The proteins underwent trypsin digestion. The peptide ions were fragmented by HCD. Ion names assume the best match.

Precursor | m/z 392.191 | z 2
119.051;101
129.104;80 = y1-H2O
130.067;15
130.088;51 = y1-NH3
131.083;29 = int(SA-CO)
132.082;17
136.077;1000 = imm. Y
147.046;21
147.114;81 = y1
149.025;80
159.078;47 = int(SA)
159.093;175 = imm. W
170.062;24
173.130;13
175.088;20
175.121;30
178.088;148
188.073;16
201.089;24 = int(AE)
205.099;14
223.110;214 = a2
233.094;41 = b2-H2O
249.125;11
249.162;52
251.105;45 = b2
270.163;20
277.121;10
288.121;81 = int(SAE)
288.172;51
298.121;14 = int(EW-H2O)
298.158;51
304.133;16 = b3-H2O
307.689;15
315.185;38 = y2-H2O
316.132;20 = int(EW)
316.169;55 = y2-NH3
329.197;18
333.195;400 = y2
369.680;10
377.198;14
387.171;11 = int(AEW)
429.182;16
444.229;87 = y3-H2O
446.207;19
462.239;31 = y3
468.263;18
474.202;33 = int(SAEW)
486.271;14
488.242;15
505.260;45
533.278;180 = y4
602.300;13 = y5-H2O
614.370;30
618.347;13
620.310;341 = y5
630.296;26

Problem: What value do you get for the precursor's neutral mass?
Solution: 782.367 Da, found by subtracting 1.00728 from the m/z and multiplying the difference by 2.

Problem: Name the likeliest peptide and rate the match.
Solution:
* YSAEWK - firm

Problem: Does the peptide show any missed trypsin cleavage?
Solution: Missed cleavages: none.

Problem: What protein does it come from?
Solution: Isoleucine--tRNA ligase, cytoplasmic (IARS1, P41252), residues 127 to 132.

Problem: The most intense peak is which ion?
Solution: At m/z 136.077: imm. Y, corresponding to the immonium ion of tyrosine.